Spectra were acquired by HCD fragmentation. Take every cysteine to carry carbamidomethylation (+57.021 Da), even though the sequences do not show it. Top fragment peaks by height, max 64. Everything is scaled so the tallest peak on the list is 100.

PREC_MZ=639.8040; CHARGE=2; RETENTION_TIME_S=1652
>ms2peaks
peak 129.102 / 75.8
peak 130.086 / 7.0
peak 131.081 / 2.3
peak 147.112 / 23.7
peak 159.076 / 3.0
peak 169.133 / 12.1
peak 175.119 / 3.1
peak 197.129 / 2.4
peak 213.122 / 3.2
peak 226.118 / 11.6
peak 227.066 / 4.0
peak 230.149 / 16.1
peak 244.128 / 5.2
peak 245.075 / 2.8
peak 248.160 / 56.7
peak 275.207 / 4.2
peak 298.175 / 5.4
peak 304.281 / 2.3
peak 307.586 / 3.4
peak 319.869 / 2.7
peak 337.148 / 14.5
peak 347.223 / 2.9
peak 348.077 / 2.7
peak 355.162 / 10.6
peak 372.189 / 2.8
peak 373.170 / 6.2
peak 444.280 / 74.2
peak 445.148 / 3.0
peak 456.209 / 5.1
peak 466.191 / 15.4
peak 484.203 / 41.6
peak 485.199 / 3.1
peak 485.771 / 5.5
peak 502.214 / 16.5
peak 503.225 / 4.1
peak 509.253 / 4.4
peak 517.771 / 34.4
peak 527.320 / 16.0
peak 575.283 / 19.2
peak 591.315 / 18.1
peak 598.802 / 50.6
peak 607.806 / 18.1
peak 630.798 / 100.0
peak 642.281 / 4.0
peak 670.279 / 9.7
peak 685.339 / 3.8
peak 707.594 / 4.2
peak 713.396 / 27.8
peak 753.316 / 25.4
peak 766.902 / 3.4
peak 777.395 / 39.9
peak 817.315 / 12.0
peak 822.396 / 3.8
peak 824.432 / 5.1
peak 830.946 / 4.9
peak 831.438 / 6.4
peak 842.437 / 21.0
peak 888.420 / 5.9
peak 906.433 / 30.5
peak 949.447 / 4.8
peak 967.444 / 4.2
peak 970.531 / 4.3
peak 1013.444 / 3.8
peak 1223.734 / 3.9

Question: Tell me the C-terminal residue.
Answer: Residue: lysine (K).

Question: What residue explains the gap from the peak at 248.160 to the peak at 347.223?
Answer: The spacing of 99.063 matches valine (V), whose residue mass is 99.068.

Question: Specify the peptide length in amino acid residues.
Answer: 10 residues in total.

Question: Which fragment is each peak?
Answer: 129.102 [y1-18], 130.086 [y1-17], 147.112 [y1], 169.133 [internal PV-28], 197.129 [internal PV], 227.066 [b2-18], 230.149 [y2-18], 244.128 [internal DK], 245.075 [b2], 248.160 [y2], 298.175 [internal PVT], 347.223 [y3], 355.162 [b3-18], 373.170 [b3], 444.280 [y4], 484.203 [b4-18], 485.771 [y8-64(2+)], 502.214 [b4], 509.253 [y8-17(2+)], 517.771 [y8(2+)], 527.320 [y5-64], 575.283 [y9(2+)], 591.315 [y5], 607.806 [parent-64(2+)], 630.798 [parent-18(2+)], 670.279 [b5-18], 713.396 [y6-64], 777.395 [y6], 817.315 [b6-18], 842.437 [y7-64], 888.420 [y7-18], 906.433 [y7], 967.444 [b8-64], 970.531 [y8-64], 1013.444 [b8-18]

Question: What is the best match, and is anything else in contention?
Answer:
- EDKEWM[Oxidation]PVTK: 0.99

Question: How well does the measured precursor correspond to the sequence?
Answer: Expected m/z 639.8054; deviation -2.1 ppm.

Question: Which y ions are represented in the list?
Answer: y1, y2, y3, y4, y5, y6, y7, y8 and y9.